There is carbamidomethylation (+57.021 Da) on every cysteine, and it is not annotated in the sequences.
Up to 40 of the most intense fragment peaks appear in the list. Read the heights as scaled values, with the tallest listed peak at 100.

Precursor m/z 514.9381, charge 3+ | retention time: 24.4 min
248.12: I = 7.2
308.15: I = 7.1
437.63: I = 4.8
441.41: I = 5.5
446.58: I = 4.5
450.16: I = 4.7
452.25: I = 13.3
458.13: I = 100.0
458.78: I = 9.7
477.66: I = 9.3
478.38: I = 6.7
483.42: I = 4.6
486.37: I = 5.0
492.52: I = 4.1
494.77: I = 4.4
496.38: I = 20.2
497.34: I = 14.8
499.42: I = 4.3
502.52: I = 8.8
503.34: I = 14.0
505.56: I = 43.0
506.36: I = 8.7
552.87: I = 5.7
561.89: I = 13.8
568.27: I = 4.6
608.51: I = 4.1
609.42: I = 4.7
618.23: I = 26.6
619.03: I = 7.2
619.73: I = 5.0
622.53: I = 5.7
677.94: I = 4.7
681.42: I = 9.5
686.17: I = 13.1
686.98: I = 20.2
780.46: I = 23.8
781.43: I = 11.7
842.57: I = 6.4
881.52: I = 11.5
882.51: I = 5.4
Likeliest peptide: AVHLTEQGADK(+8)AER(+10) (confidence 55%) or another sequence or form (confidence 45%)
Observed mass: 1541.792 Da
Fragment assignments:
248.12: I = 7.2 <unassigned>
308.15: I = 7.1 <b3>
437.63: I = 4.8 <unassigned>
441.41: I = 5.5 <unassigned>
446.58: I = 4.5 <unassigned>
450.16: I = 4.7 <unassigned>
452.25: I = 13.3 <unassigned>
458.13: I = 100.0 <y12^3+>
458.78: I = 9.7 <unassigned>
477.66: I = 9.3 <unassigned>
478.38: I = 6.7 <unassigned>
483.42: I = 4.6 <unassigned>
486.37: I = 5.0 <unassigned>
492.52: I = 4.1 <unassigned>
494.77: I = 4.4 <unassigned>
496.38: I = 20.2 <unassigned>
497.34: I = 14.8 <unassigned>
499.42: I = 4.3 <unassigned>
502.52: I = 8.8 <unassigned>
503.34: I = 14.0 <unassigned>
505.56: I = 43.0 <unassigned>
506.36: I = 8.7 <unassigned>
552.87: I = 5.7 <unassigned>
561.89: I = 13.8 <y10^2+>
568.27: I = 4.6 <unassigned>
608.51: I = 4.1 <unassigned>
609.42: I = 4.7 <unassigned>
618.23: I = 26.6 <y11^2+ or y5-H2O>
619.03: I = 7.2 <unassigned>
619.73: I = 5.0 <unassigned>
622.53: I = 5.7 <unassigned>
677.94: I = 4.7 <unassigned>
681.42: I = 9.5 <unassigned>
686.17: I = 13.1 <unassigned>
686.98: I = 20.2 <y12^2+>
780.46: I = 23.8 <unassigned>
781.43: I = 11.7 <unassigned>
842.57: I = 6.4 <unassigned>
881.52: I = 11.5 <unassigned>
882.51: I = 5.4 <unassigned>

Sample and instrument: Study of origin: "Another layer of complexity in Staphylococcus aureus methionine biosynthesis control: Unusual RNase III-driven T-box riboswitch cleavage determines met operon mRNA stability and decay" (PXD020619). Taxonomy: Staphylococcus aureus subsp. aureus str. Newman. Digestion of the proteins employed trypsin. Precursors were fragmented using CID. Fragment m/z values are accurate only to about 0.5.